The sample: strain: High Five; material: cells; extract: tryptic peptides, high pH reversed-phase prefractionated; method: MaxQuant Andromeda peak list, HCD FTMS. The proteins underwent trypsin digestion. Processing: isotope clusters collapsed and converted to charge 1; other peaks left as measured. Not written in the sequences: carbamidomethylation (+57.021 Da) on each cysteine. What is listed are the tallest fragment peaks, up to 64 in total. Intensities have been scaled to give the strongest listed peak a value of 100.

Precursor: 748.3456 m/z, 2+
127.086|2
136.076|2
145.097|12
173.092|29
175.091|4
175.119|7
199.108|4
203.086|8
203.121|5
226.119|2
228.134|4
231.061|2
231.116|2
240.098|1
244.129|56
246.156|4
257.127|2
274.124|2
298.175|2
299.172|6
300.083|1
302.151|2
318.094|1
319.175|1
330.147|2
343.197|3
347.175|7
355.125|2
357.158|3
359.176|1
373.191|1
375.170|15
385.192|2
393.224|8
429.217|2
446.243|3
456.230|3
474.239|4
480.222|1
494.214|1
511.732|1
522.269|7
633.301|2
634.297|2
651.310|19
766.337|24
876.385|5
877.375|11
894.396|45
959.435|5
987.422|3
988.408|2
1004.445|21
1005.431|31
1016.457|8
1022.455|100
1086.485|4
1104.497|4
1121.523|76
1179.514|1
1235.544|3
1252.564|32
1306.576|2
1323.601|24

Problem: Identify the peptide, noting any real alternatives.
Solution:
1. TAAMVQQDEEFAR, probability 99%

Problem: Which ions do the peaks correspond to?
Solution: 175.119 [y(1)]; 246.156 [y(2)]; 393.224 [y(3)]; 522.269 [y(4)]; 651.310 [y(5)]; 766.337 [y(6)]; 894.396 [y(7)]; 1022.455 [y(8)]; 511.732 [y(8)++]; 1121.523 [y(9)]; 1252.564 [y(10)]; 1323.601 [y(11)]; 173.092 [b(2)]; 244.129 [b(3)]; 375.170 [b(4)]; 474.239 [b(5)]; 633.301 [y(5)-H2O]; 876.385 [y(7)-H2O]; 877.375 [y(7)-NH3]; 1004.445 [y(8)-H2O]; 1005.431 [y(8)-NH3]; 1104.497 [y(9)-NH3]; 1235.544 [y(10)-NH3]; 1306.576 [y(11)-NH3]; 226.119 [b(3)-H2O]; 357.158 [b(4)-H2O]; 456.230 [b(5)-H2O]; 145.097 [a(2)]; 347.175 [a(4)]; 446.243 [a(5)]; 175.091 [internal AM-CO]; 203.086 [internal AM]; 203.121 [internal MV-CO]; 228.134 [internal VQ]; 231.116 [internal MV]; 257.127 [internal QQ]; 274.124 [internal AAM]; 302.151 [internal AMV]; 359.176 [internal MVQ]; 373.191 [internal AAMV]

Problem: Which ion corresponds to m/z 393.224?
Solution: At m/z 393.224 the ion is y(3), which denotes the last 3 residues (FAR), charge 1+.